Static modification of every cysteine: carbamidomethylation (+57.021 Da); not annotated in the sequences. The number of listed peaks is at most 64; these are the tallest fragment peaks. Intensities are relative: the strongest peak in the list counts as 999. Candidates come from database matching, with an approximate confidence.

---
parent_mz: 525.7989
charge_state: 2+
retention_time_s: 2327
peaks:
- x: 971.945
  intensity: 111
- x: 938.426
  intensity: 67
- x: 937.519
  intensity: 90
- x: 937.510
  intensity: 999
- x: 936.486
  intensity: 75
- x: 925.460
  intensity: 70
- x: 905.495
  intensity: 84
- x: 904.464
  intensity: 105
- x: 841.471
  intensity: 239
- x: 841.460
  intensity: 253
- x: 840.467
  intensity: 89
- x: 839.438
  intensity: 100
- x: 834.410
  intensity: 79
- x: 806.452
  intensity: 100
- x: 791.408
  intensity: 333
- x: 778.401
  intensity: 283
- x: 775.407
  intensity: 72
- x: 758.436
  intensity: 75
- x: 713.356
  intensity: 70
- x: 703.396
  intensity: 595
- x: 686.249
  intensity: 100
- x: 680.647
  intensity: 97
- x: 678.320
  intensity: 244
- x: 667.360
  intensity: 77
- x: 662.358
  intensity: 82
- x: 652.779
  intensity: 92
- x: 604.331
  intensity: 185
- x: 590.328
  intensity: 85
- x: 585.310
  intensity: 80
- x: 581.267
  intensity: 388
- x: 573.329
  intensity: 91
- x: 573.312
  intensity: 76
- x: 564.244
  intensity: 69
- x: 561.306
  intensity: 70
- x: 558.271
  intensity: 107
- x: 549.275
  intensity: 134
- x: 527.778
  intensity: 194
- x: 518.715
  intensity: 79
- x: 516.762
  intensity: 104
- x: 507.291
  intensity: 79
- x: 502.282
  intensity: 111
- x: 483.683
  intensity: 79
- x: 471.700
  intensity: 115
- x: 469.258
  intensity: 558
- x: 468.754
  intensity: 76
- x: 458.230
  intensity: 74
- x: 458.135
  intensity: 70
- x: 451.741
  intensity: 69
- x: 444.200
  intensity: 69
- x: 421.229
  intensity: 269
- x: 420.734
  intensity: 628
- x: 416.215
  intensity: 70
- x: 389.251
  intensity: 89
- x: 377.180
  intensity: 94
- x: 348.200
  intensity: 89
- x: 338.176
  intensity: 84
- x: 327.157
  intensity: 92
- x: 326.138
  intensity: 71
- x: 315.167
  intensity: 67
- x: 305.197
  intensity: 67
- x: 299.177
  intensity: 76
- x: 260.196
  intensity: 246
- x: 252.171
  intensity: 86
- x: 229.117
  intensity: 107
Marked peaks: 260.196 (y2), 604.331 (y5), 703.396 (y6), 840.467 (y7), 420.734 (y7^2+), 937.510 (y8), 469.258 (y8^2+), 348.200 (b3), 662.358 (b6), 791.408 (b7), 315.167 (int. VTN), 549.275 (int. PHVTN), 678.320 (int. PHVTNE)
Best hit: IPHVTNEIK (99%)
Modified residues: none; Chemical formula: C47H79N13O14; Precursor error: -3.5 ppm; Explained intensity: 44%; Bond coverage: 6 of 8; Protein match: CTP synthase (pyrG, B8GW64); Location: 115-123; Species: Caulobacter vibrioides; Stretches of unproven order: T5-N6, I8-K9

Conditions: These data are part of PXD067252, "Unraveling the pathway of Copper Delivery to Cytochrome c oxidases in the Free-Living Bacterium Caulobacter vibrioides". Sampled organism(s): Caulobacter vibrioides NA1000. Recorded for this sample: strain: NA1000; material: whole cells. Digestion: trypsin. Spectra from timsTOF Pro.